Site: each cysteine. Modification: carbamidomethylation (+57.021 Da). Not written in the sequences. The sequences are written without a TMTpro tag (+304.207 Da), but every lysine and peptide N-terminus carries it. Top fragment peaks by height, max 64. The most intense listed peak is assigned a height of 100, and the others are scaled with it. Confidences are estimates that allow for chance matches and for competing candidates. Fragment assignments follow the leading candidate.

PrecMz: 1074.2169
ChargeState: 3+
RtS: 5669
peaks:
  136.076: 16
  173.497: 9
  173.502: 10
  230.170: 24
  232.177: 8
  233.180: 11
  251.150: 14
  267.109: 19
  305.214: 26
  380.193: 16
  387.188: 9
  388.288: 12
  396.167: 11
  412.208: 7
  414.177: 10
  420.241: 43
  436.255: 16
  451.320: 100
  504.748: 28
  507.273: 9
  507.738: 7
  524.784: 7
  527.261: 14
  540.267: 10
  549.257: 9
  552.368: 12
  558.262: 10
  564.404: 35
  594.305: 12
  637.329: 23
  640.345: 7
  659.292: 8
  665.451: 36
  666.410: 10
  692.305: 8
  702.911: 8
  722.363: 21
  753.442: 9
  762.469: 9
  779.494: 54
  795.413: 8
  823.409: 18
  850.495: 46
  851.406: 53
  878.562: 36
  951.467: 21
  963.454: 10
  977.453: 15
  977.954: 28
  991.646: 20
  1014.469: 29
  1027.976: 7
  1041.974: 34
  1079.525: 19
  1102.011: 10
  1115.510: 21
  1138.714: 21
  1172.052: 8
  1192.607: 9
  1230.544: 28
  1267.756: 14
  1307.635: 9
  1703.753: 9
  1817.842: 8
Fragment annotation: 451.320 -> y1, 564.404 -> y2, 665.451 -> y3, 779.494 -> y4, 878.562 -> y5, 991.646 -> y6, 1138.714 -> y7, 1267.756 -> y8, 702.911 -> y9++, 420.241 -> b1, 507.273 -> b2, 594.305 -> b3, 722.363 -> b4, 851.406 -> b5, 1014.469 -> b6, 1115.510 -> b7, 1230.544 -> b8, 1703.753 -> b13, 977.453 -> b15++, 1041.974 -> b16++, 1172.052 -> b18++, 762.469 -> y4-NH3, 823.409 -> a5, 251.150 -> internal LH, 267.109 -> internal HE, 380.193 -> internal LHE, 387.188 -> internal TGID, 396.167 -> internal HEF-H2O, 414.177 -> internal HEF, 527.261 -> internal LHEF, 136.076 -> imm(Y), 305.214 -> tag ion, 977.954 -> b15++ isotope
Top candidate: DSSQEYTDSTGIDLHEFLVNTLK 99%
Chemical formula: C129[13C]14H224N30[15N]4O49 | Measured neutral mass: 3219.629 Da

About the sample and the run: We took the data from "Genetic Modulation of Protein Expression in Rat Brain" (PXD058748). Material from Rattus norvegicus was analysed. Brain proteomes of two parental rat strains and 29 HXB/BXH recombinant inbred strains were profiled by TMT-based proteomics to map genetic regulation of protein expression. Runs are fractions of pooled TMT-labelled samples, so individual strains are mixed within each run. Experimental condition: material: whole brain. For digestion, trypsin was used. Fragmentation: HCD; instrument: Orbitrap Fusion.